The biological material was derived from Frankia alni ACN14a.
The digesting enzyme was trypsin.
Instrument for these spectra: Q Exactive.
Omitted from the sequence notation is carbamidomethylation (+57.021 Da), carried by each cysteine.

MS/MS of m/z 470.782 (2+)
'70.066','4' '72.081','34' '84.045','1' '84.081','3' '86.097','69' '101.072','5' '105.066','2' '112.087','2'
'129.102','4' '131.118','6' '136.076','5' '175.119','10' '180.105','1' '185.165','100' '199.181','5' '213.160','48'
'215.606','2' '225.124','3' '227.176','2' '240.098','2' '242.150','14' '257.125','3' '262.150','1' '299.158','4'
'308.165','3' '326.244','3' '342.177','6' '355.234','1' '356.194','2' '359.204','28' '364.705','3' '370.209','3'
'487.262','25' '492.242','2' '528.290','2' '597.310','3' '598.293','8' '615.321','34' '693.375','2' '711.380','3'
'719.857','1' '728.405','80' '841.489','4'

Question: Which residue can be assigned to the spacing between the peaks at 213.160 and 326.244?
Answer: Gap: 113.084 | Match: leucine or isoleucine (L/I) | Residue mass: 113.084

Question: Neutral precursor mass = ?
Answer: In daltons, 939.549, from (m/z − 1.00728) × 2.

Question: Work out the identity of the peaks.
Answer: 70.066: immonium P; 72.081: immonium V; 84.045: immonium Q-NH3; 86.097: immonium L/I; 101.072: immonium Q; 112.087: immonium R-NH3; 175.119: y1; 185.165: a2; 199.181: int IL-CO; 213.160: b2; 227.176: int IL; 242.150: int LQ; 257.125: int QQ; 262.150: y2; 299.158: y5-H2O^2; 308.165: y5^2; 326.244: b3; 342.177: y3-NH3; 355.234: int ILQ; 356.194: y6-NH3^2; 359.204: y3; 364.705: y6^2; 370.209: int LQQ; 487.262: y4; 597.310: y5-H2O; 598.293: y5-NH3; 615.321: y5; 711.380: y6-NH3; 728.405: y6; 841.489: y7

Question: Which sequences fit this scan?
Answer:
#1 VILQQPSR [confident]

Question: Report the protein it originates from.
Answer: Lipid transfer protein (FRAAL0409, Q0RTL4), residues 104 to 111.

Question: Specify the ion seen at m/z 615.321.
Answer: At m/z 615.321: y5, corresponding to the last 5 residues (QQPSR), charge 1+.

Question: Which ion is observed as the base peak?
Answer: The identity of the m/z 185.165 peak is a2: the first 2 residues (VI), charge 1+, minus CO.

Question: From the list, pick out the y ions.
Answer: y1, y2, y3, y4, y5, y6 and y7.